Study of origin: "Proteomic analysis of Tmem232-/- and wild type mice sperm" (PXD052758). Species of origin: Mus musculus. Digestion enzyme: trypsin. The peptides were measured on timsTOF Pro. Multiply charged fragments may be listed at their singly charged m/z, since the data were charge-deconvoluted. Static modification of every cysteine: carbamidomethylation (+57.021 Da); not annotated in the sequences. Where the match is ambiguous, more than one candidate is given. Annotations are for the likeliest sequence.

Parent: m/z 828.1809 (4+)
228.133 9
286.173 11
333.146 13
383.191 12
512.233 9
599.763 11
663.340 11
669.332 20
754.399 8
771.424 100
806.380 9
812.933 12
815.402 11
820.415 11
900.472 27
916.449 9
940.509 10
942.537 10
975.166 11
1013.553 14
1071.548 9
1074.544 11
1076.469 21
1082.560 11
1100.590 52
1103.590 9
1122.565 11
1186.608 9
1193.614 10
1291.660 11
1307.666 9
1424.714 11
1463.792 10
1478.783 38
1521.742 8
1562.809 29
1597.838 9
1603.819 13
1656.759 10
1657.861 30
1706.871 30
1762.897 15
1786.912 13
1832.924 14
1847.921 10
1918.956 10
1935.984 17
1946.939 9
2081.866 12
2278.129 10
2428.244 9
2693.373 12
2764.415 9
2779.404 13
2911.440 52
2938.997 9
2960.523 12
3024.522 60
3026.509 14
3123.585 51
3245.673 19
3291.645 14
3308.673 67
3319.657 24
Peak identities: {"y7": 771.424, "y8": 900.472, "y9": 1013.553, "y10": 1100.590, "y14": 1603.819, "y25": 2764.415, "y26": 2911.440, "y27": 3024.522, "y28": 3123.585, "b3": 286.173, "b14": 1478.783, "b16": 1706.871, "b18": 1918.956, "y7-NH3": 754.399, "y10-H2O": 1082.560, "y27-CH4SO": 2960.523, "b12-NH3": 1291.660, "b17-NH3": 1786.912, "internal PDGI": 383.191, "internal PVADE": 512.233}
Assignment: SVVLM(+15.99)SHLGRPDGIPMPDKYSLEPVADELK, probability 90%
Mods: oxidation on M5; Calculated monoisotopic mass: 3308.6785 Da; Error: +4.8 ppm; Matched intensity: 47%; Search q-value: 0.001; Source protein: Phosphoglycerate kinase 2 (Pgk2, P09041); Taxon: Mus musculus; Stretches of unproven order: S1-V2, S6-I14, P15-M16, P17-D18, K19-Y20, P24-K30